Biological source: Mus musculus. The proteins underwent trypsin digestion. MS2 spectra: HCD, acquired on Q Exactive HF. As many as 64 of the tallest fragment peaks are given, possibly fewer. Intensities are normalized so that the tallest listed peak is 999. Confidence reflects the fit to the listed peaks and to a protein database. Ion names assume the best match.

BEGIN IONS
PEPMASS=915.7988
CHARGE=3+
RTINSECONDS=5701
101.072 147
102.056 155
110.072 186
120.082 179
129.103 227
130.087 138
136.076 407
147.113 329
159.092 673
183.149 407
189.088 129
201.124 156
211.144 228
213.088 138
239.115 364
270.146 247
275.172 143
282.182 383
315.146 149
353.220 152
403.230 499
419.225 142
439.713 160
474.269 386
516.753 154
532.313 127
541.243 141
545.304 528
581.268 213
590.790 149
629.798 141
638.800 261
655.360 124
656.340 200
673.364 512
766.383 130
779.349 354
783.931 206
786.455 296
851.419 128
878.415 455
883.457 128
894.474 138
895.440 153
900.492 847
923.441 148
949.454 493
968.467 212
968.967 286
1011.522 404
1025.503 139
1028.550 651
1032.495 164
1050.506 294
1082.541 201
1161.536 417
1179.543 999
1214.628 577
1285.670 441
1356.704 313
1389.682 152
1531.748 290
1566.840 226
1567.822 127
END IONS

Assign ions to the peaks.
147.11,y1
275.17,y2
403.23,y4
474.27,y5
545.30,y6
673.36,y7
786.46,y8
900.49,y9
1028.55,y10
1214.63,y11
1285.67,y12
1356.70,y13
1566.84,y15
783.93,y15++
239.12,b2
779.35,b6
878.42,b7
439.71,b7++
949.45,b8
1050.51,b9
1179.54,b10
638.80,b11++
1389.68,b12
1531.75,b14
766.38,b14++
923.44,b16++
129.10,y1-H2O
130.09,y1-NH3
656.34,y7-NH3
883.46,y9-NH3
1011.52,y10-NH3
1032.50,b9-H2O
516.75,b9-H2O++
1161.54,b10-H2O
581.27,b10-H2O++
629.80,b11-H2O++
183.15,internal PI-CO
211.14,internal PI
282.18,internal PIA
315.15,internal WQ
353.22,internal PIAA
541.24,internal PEWQ
101.07,Imm-Q
102.06,Imm-E
110.07,Imm-H
159.09,Imm-W

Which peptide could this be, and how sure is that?
THPEWQVATEPIAAWQNIQAAGAQK
Conf.: confident, 99%

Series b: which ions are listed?
b2, b6, b7, b8, b9, b10, b11, b12, b14 and b16.

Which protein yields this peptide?
Deoxyguanosine kinase 3 (Dguok, Q91XI5), residues 61 to 85.

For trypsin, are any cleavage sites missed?
None present.

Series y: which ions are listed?
y1, y2, y4, y5, y6, y7, y8, y9, y10, y11, y12, y13 and y15.